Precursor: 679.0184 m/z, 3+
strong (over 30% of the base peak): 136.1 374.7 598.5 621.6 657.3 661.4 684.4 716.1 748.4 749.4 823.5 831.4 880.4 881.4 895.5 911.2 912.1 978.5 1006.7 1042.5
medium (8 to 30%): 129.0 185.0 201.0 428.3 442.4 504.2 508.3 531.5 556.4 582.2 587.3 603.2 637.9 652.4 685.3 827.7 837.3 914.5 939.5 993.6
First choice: KALDLGPQGIM[+15.9949]FPM[+15.9949]IESR [0.90]
Mods: oxidation on M11 and oxidation on M14
Chemical formula: C89H147N23O27S2
Monoisotopic mass: 2034.0278 Da
Mass error: +2.7 ppm
Share of listed intensity explained: 36%
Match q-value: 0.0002
Order not fixed by the main ion series: K1-D4, L5-G6, P7-Q8, P13-M14, I15-R18
Peak identities: 504.2 y4, 748.4 y6, 895.5 y7, 1042.5 y8, 428.3 b4, 598.5 b6, 823.5 b8, 880.4 b9, 993.6 b10, 749.4 y6 13C, 881.4 b9 13C

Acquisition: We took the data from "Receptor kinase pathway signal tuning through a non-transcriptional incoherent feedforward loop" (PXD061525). The sample analysed here came from Arabidopsis thaliana. The sample: treatment: CLE45 peptide; material: roots; dose: 20 nM; time: 3 h treatment; extract: anti-GFP immunoprecipitate, gel lane 15-250 kDa. Cleavage enzyme: trypsin. MS/MS acquired on Orbitrap Fusion. Fragment masses are of low resolution, good to about 0.5 m/z.